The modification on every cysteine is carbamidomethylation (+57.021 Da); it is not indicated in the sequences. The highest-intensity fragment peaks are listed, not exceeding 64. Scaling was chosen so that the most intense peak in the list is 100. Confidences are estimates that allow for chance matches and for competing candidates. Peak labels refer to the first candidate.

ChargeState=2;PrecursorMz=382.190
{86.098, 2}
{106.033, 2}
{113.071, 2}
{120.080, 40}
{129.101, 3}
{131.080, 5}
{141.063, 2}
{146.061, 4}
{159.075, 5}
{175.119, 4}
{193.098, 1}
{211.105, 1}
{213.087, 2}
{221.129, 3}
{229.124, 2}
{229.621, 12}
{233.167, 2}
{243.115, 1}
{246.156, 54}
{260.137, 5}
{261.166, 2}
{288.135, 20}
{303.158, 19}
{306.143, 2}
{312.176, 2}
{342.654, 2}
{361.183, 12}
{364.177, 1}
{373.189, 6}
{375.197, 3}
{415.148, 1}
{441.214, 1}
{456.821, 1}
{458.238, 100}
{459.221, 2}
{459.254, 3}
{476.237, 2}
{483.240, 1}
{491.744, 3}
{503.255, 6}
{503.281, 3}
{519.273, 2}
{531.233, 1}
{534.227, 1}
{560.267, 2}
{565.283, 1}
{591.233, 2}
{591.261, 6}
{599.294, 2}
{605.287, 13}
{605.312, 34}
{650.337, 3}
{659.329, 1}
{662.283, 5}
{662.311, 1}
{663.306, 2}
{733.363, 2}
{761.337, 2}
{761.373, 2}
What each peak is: y1 +R (175.12), y2 +A (246.16), y3 +D (361.18), y4 +P (458.24), y4++ (229.62), y5 +F (605.31), y5++ (303.16), b2 +GT (159.08), b3 +F (306.14), y4-NH3 (441.21), b2-H2O (141.06), b3-H2O (288.14), a2 (131.08), prec-H2O++ (373.19), internal PD (213.09), Imm-F (120.08)
Call: GTFPDAR
Confidence in the match: good, 95%
Not ruled out: none in contention
Bond coverage: 5 of 6; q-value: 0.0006; Residues whose order the peaks leave open: G1-T2

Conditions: Sample species: Homo sapiens. The digestion used trypsin. Spectra from TripleTOF 5600.